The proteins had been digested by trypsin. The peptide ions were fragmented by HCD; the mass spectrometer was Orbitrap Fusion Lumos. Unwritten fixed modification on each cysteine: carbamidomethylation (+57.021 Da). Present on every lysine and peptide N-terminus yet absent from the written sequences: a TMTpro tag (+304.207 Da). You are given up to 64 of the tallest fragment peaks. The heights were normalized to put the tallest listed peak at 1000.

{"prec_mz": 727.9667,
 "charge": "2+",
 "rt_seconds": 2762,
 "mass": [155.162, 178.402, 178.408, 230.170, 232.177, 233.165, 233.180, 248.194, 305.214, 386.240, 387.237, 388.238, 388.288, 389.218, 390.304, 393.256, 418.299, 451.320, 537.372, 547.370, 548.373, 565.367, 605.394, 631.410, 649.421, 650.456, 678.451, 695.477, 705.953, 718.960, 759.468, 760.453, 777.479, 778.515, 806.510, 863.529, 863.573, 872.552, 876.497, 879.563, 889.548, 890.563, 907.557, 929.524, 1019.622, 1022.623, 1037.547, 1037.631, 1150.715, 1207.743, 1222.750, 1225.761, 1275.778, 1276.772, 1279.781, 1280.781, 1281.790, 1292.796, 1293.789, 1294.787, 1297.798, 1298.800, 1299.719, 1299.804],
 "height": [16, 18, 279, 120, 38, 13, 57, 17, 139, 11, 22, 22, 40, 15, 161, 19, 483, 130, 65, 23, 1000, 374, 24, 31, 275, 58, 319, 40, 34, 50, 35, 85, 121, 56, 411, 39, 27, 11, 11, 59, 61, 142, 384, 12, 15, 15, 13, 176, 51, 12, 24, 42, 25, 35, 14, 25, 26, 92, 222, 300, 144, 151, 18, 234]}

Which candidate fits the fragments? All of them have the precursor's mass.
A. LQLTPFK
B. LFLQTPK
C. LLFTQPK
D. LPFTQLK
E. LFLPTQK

The answer is B. Compare the matched b and y ions: 3 for A, 11 for B, 7 for C, 3 for D and 7 for E.

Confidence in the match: confident, 99%
Peak assignments: whole tag = 305.214; int. FLQ = 389.218; a1 = 390.304; b1 = 418.299; y1 = 451.320; a2 = 537.372; y2 = 548.373; b2 = 565.367; y3-H2O = 631.410; y3 = 649.421; a3 = 650.456; b3 = 678.451; precursor-H2O++ = 718.960; y4-H2O = 759.468; y4-NH3 = 760.453; y4 = 777.479; a4 = 778.515; b4 = 806.510; y5-H2O = 872.552; a5 = 879.563; b5-H2O = 889.548; y5 = 890.563; b5 = 907.557; y6-H2O = 1019.622; y6 = 1037.631